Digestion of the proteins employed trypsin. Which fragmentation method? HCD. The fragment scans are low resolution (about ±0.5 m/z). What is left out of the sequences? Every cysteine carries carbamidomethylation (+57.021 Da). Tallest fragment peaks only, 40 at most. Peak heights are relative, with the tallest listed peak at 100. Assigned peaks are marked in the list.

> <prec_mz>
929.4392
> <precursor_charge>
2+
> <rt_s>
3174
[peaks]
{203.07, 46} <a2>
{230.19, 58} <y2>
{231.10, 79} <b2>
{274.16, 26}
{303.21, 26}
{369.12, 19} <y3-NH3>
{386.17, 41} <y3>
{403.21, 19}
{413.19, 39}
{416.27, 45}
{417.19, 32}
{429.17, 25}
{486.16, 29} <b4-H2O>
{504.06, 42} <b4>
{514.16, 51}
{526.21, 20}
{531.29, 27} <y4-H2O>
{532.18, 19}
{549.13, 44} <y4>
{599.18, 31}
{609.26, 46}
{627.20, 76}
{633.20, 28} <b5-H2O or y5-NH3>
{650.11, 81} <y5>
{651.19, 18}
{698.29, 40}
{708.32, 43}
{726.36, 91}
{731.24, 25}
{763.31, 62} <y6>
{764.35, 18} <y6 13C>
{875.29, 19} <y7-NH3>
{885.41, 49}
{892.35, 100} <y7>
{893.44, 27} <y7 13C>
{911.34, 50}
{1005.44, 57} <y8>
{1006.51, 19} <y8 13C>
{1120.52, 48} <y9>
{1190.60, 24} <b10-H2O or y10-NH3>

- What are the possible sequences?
  TEWSFSDIELTYRPN
Reliability: almost certain, 99%

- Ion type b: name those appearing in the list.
  b2 and b4.

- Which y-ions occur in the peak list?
  y2, y3, y4, y5, y6, y7, y8 and y9.

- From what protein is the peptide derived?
  Biofilm-surface layer protein A (bslA, P71014), residues 60 to 74.